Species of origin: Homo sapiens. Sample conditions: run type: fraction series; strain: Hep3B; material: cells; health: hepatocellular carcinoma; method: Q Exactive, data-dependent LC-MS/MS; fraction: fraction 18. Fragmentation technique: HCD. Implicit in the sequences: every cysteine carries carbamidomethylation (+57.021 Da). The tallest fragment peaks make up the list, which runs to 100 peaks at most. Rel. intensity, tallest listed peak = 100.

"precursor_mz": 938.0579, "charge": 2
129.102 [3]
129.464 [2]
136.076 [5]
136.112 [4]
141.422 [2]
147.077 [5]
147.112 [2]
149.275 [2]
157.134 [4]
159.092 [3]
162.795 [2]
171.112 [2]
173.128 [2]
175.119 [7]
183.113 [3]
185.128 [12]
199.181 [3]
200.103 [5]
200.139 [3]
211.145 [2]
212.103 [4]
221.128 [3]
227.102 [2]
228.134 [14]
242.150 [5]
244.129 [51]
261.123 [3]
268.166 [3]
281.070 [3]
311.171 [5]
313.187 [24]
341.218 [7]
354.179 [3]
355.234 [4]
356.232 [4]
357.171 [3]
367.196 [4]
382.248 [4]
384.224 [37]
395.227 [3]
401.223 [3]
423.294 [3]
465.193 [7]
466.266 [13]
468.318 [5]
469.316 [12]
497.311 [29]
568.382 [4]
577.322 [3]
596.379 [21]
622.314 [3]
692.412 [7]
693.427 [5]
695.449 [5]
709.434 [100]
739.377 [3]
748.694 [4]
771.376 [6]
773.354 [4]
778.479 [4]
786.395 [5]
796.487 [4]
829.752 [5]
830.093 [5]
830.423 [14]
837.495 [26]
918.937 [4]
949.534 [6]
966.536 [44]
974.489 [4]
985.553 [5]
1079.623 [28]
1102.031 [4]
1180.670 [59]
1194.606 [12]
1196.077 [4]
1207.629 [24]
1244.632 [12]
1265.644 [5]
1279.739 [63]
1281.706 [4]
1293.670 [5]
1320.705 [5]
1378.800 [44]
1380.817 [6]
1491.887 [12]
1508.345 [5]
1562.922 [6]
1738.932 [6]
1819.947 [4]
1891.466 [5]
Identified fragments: 175.119 = y1 | 709.434 = y6 | 837.495 = y7 | 966.536 = y8 | 1079.623 = y9 | 1180.670 = y10 | 1279.739 = y11 | 1378.800 = y12 | 1491.887 = y13 | 1562.922 = y14 | 185.128 = b2 | 313.187 = b3 | 384.224 = b4 | 497.311 = b5 | 596.379 = b6 | 695.449 = b7 | 796.487 = b8 | 692.412 = y6-NH3 | 367.196 = b4-NH3 | 778.479 = b8-H2O | 157.134 = a2 | 356.232 = a4 | 469.316 = a5 | 568.382 = a6 | 200.103 = int. QA | 200.139 = int. NL-CO | 212.103 = int. PN | 228.134 = int. NL | 242.150 = int. LQ | 341.218 = int. NLL
Peptide call: ALQALVVTLEQPPNLLR (0.99)
Mods: none; Elemental formula: C85H147N23O24; Mass error: +1.2 ppm; Explained intensity: 64%; Bond coverage: 11 of 16; Source protein: Eukaryotic translation initiation factor 4 gamma 1 (EIF4G1, Q04637); Location: 1527-1543; Species: Homo sapiens; Observed mass: 1874.101 Da; Residues the ladder does not order: A1-L2, P12-L16